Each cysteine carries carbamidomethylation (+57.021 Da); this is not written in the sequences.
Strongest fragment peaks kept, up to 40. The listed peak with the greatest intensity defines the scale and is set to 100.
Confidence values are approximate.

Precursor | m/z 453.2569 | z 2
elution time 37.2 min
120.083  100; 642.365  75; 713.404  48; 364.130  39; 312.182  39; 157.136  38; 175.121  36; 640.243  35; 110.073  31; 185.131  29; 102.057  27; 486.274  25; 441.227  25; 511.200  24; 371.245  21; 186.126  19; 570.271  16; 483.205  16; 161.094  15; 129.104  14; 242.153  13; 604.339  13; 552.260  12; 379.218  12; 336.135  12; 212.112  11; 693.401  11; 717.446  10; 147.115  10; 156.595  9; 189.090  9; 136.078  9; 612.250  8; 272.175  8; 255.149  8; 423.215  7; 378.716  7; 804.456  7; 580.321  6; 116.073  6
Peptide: TSIQDLTK (strong, 90%)
Mods: none
Monoisotopic mass: 904.4866 Da
Mass error: +14.0 ppm
Intensity explained: 6%
Bond coverage: 4 of 7
Measured neutral mass: 904.499 Da
Assignments:
| m/z | ion |
|---|---|
| 147.115 | y1 |
| 161.094 | a2 |
| 189.090 | b2 |
| 604.339 | y5 |
| 804.456 | y7 |

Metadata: Conditions of this sample: material: bacterial cells; medium: meat simulation medium; time: exponential growth phase. Digestion of the proteins employed trypsin. Instrument: Q Exactive HF-X, HCD.